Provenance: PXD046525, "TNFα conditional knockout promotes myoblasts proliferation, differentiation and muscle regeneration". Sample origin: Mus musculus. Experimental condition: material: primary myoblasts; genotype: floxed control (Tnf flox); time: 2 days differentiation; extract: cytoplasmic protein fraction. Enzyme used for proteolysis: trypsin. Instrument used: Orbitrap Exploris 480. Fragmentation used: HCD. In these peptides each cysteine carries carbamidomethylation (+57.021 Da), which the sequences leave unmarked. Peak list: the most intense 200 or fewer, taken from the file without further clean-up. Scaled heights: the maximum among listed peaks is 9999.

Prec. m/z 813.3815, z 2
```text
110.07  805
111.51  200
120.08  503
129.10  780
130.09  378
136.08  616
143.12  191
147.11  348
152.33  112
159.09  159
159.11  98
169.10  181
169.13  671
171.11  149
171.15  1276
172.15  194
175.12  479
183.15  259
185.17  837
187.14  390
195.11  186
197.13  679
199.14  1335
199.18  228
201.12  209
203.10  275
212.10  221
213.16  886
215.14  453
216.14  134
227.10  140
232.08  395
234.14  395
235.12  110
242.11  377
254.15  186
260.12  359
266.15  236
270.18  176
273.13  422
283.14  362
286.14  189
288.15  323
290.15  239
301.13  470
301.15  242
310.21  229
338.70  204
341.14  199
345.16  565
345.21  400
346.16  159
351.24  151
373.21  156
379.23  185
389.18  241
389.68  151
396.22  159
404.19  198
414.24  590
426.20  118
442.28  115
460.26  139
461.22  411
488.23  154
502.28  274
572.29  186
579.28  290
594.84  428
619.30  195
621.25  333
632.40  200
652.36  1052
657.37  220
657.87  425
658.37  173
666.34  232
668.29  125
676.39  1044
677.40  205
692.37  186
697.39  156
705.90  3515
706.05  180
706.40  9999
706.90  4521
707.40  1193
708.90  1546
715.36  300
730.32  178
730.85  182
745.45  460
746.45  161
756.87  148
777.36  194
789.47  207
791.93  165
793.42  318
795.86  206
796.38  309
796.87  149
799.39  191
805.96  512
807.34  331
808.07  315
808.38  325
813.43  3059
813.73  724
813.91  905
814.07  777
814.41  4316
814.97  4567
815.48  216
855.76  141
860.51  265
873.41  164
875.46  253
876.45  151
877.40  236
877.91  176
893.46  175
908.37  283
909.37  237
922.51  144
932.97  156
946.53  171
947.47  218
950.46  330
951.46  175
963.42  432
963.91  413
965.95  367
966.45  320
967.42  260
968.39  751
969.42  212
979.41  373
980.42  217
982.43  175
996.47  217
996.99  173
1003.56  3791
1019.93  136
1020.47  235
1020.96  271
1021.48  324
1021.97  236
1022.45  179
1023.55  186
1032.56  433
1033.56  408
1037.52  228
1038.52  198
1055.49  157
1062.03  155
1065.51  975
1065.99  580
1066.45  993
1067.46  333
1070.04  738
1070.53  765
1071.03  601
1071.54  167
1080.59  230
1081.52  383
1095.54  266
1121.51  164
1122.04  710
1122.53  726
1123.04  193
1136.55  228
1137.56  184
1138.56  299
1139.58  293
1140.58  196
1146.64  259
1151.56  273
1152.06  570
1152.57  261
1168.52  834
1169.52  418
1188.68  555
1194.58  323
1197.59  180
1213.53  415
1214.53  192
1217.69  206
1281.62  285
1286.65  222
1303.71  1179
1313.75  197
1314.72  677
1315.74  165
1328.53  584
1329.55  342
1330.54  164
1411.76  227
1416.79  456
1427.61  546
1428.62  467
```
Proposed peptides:
1. VVVDFSATWCGPCK (90%)
Elemental formula: C72H108N18O21S2; Theoretical neutral mass: 1624.7378 Da; Mass error: +6.6 ppm; From protein: Thioredoxin (Txn, P10639); Location: 23-36; Protein's organism: Mus musculus; Observed mass: 1624.748 Da; Termini: one end was not made by the enzyme
Peak labels: 147.11 [y1], 404.19 [y3], 461.22 [y4], 621.25 [y5], 807.34 [y6], 908.37 [y7], 979.41 [y8], 1066.45 [y9], 1213.53 [y10], 1328.53 [y11], 1427.61 [y12], 199.14 [b2], 129.10 [y1-H2O], 130.09 [y1-NH3], 171.15 [a2], 120.08 [imm F], 159.09 [imm W], 172.15 [a2 isotope], 909.37 [y7 isotope], 980.42 [y8 isotope], 1067.46 [y9 isotope], 1214.53 [y10 isotope], 1428.62 [y12 isotope]